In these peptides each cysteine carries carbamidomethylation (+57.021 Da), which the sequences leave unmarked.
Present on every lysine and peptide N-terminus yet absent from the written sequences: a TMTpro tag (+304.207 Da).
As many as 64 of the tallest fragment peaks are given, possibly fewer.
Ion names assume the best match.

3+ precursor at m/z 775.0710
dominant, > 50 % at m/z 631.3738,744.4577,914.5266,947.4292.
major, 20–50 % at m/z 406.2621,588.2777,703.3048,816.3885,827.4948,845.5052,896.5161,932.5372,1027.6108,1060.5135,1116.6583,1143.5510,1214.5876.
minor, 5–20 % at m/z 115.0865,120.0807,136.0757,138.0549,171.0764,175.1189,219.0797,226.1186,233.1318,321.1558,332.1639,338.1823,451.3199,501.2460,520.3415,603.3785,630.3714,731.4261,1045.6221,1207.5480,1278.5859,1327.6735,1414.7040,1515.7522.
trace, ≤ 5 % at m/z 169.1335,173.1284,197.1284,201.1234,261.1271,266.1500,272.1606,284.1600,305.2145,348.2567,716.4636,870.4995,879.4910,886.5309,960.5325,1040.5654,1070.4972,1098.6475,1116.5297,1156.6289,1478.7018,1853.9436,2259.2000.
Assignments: immonium Y at 136.08, internal SL-CO at 173.13, y1 at 175.12, internal SL at 201.12, internal AM[+15.9949] at 219.08, internal PQ at 226.12, internal M[+15.9949]L-CO at 233.13, internal M[+15.9949]L at 261.13, internal SLA at 272.16, tag ion at 305.21, y2-NH3 at 321.16, internal LAM[+15.9949] at 332.16, y2 at 338.18, b1 at 406.26, y3 at 501.25, y4 at 588.28, a3 at 603.38, b3 at 631.37, y5 at 703.30, a4 at 716.46, b4 at 744.46, y6 at 816.39, b5-H2O at 827.49, b5 at 845.51, b6-H2O at 914.53, b6 at 932.54, y7 at 947.43, b7-H2O at 1027.61, b7 at 1045.62, y8 at 1060.51, b8-H2O at 1098.65, b8 at 1116.66, y9-CH4SO at 1143.55, y9 at 1207.55, y10-CH4SO at 1214.59, y10 at 1278.59, y11-CH4SO at 1327.67, y12-CH4SO at 1414.70, y12 at 1478.70, y13-CH4SO at 1515.75, y16-CH4SO at 1853.94
Sequence: TPQLTSLAM[+15.9949]LMLDSYYR
Confidence in the match: almost certain
PTMs: oxidation on M9 | Calculated mass: 2322.1924 Da | Mass error: -0.5 ppm | Explained intensity: 85% | Bonds covered: 15 of 16 | Neutral mass: 2322.191 Da | Order taken from the database: P2-Q3

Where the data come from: Sample: Rattus norvegicus. Sample details: material: hippocampus; time: aged (70 weeks old at start); tmt mix: ethanol gavage and water gavage rats; fraction: 20. Proteins were proteolysed with trypsin. The peptides were measured on Q Exactive HF.